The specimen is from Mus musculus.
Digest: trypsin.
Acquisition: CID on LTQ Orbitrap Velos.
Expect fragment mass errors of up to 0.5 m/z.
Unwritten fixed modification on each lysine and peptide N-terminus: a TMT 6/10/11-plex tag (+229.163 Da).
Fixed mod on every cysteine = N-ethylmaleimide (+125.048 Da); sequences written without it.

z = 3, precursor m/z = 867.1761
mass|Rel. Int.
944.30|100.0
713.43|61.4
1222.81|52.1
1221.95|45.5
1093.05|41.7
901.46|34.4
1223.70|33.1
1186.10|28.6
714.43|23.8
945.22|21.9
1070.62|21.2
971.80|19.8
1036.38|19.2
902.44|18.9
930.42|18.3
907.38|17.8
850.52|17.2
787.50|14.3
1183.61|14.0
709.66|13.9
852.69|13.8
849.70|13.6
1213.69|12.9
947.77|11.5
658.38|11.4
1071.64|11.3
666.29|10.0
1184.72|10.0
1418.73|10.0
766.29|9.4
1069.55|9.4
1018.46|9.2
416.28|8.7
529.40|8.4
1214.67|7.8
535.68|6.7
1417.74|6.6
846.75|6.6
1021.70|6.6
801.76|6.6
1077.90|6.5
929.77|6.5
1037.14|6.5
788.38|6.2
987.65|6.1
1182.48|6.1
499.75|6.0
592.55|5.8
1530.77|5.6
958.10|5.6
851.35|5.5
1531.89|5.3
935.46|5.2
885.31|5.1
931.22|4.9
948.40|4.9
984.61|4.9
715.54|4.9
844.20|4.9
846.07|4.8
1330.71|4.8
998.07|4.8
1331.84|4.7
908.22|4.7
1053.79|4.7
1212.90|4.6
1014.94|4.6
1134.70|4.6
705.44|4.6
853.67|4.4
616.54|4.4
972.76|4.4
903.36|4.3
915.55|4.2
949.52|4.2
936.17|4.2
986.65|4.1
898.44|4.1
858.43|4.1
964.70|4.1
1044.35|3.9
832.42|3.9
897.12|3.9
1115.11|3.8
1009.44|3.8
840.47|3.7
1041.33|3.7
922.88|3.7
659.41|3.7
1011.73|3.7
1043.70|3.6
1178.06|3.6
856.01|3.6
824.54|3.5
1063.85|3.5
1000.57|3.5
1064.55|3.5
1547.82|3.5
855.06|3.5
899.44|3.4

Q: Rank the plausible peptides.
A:
* WIEENPALSFLKPGILTGR | confident, 99%

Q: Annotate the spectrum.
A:
416.28  b1
529.40  b2
592.55  y9^2+
658.38  b3
659.41  b3 M+1
666.29  y10^2+
709.66  y11^2+
713.43  y7
714.43  y7 M+1
766.29  y12^2+
787.50  b4
788.38  b4 M+1
850.52  y14^2+
901.46  b5
902.44  b5 M+1
907.38  y15^2+
944.30  b12^2+
971.80  y16^2+
1036.38  y17^2+
1069.55  b7
1070.62  y8
1071.64  y8 M+1
1093.05  y18^2+
1213.69  b18^2+

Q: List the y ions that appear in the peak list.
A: y7, y8, y9, y10, y11, y12, y14, y15, y16, y17 and y18.

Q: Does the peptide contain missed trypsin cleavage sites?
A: Zero.

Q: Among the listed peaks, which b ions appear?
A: b1, b2, b3, b4, b5, b7, b12 and b18.